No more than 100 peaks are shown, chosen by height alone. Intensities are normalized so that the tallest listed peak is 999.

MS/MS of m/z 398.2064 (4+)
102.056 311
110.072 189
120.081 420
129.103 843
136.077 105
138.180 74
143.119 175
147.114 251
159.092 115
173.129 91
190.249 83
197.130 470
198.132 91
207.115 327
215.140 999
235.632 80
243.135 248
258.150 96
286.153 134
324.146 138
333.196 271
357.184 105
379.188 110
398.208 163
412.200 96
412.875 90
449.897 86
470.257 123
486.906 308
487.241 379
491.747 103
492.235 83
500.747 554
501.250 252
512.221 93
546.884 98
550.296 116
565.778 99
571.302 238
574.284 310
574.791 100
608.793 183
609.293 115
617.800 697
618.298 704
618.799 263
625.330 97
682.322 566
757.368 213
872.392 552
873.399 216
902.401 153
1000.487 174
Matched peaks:
147.114	y1
333.196	y2
470.257	y3
235.632	y3^2
571.302	y4
286.153	y4^2
757.368	y6
379.188	y6^2
872.392	y7
1000.487	y8
500.747	y8^2
574.284	y9^2
617.800	y10^2
412.200	y10^3
449.897	y11^3
243.135	b2
129.103	y1-H2O
682.322	y5-H2O
491.747	y8-H2O^2
492.235	y8-NH3^2
565.778	y9-NH3^2
608.793	y10-H2O^2
215.140	a2
398.208	prec^4
324.146	internal HW
102.056	immonium E
110.072	immonium H
120.081	immonium F
159.092	immonium W
501.250	y8^2 M+1
609.293	y10-H2O^2 M+1
618.298	y10^2 M+1
618.799	y10^2 M+2
873.399	y7 M+1
Top hit: LELSFKDGETHWK
Probability correct: 0.99
Modified residues: none | Formula: C73H108N18O22 | Error: +5.0 ppm | Intensity explained: 76% | Bond coverage: 10 of 12 | Precursor neutral mass: 1588.796 Da | Termini: one end was not made by the enzyme | Order not shown by the fragments: L1-E2, G8-E9

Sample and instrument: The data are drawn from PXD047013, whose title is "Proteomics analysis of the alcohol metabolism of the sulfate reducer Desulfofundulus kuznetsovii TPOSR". Source species: Desulfofundulus sp. TPOSR. Sample details: strain: TPOSR (DSM 110707); genome: GCF_011393055.1; material: cells; time: mid-exponential phase. Cleavage enzyme: trypsin. Instrument: Orbitrap Exploris 480 (fragmentation by HCD).